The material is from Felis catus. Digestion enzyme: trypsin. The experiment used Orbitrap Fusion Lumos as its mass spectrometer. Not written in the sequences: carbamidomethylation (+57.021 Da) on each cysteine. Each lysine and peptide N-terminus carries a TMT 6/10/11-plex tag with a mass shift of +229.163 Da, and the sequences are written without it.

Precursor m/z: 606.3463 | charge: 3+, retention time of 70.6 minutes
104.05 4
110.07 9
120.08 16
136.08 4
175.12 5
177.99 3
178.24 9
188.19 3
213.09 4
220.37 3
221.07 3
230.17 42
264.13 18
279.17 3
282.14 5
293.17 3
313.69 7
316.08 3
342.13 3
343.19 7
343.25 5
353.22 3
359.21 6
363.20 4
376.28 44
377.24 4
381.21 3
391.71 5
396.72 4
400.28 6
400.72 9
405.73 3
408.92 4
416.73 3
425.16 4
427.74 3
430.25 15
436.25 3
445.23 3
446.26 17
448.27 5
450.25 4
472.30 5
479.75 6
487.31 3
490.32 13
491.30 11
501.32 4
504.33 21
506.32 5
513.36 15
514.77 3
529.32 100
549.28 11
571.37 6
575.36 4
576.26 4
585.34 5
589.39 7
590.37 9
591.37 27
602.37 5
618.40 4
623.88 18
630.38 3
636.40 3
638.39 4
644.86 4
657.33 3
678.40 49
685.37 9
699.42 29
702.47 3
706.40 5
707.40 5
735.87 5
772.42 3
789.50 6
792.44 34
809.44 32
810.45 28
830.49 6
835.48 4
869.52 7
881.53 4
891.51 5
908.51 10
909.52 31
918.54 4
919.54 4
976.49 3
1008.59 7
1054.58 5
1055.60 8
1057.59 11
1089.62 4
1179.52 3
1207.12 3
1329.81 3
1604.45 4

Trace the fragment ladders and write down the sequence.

From precursor m/z 606.3463 and charge 3+, the neutral mass comes to 1816.017 Da.

Starting from water plus a proton (19.018), the y series reads from the C-terminus:
y1 376.28: +357.26 = K(+229.16)
y2 504.33: +128.05 = Q
y3 591.37: +87.04 = S
y4 678.40: +87.03 = S
y5 809.44: +131.04 = M
y6 908.51: +99.07 = V
The last y ion falls 908.51 short of MH+, which corresponds to an unread stretch

Here is the b series, read from the N-terminus and starting from a proton (1.007):
b1 359.21: +358.20 = E with the terminal +229.16
b2 430.25: +71.04 = A
b3 529.32: +99.07 = V
b ion 810.45: +281.13 = an unread stretch
b ion 909.52: +99.07 = V
b ion 1008.59: +99.07 = V

What the steps support is EAV{281.13}VVMSSQK; they leave the rest open.

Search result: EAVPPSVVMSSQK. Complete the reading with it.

281.13 = PPS (calculated 281.138)
Total: 1816.017 Da calculated, 1816.017 Da from the precursor.

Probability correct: 99%
Marked peaks: 104.05 (imm M) | 230.17 (whole tag) | 264.13 (internal PPS-18) | 282.14 (internal PPS) | 359.21 (b1) | 376.28 (y1) | 381.21 (internal VPPS) | 430.25 (b2) | 487.31 (y2-17) | 501.32 (a3) | 504.33 (y2) | 529.32 (b3) | 591.37 (y3) | 644.86 (y10^2) | 678.40 (y4) | 792.44 (b6-18) | 809.44 (y5) | 810.45 (b6) | 881.53 (a7) | 891.51 (b7-18) | 908.51 (y6) | 909.52 (b7) | 1008.59 (b8)